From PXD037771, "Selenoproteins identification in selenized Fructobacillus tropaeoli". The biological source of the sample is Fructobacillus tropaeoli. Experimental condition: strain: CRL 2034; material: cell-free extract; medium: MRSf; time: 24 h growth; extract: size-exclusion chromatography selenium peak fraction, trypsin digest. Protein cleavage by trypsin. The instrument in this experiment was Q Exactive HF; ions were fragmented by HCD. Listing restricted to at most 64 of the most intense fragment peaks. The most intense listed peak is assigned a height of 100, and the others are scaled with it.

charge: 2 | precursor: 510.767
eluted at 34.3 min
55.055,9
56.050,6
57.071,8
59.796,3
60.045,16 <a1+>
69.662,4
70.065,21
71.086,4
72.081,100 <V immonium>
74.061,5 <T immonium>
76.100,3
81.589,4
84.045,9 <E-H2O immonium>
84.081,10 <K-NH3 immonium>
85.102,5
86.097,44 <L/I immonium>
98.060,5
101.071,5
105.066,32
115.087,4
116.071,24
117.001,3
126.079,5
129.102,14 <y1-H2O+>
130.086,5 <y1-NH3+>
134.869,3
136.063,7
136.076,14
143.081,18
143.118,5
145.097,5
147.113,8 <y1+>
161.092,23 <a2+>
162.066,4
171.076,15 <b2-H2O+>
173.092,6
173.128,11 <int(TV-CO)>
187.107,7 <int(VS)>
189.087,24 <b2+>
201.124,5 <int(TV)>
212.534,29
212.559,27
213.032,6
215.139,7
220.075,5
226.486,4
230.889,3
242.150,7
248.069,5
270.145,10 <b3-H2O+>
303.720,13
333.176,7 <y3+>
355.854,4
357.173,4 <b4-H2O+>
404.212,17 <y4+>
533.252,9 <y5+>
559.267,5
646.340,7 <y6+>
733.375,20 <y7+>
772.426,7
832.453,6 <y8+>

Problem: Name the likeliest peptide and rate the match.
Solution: STVSIEAGEK [90%]

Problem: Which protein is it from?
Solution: Cell division septal protein FtsQ (FtsQ) (R53137_KAKDMLNK_00307, A0ABN9YPS0), residues 98 to 107; it is shared, with other genes numbering 1.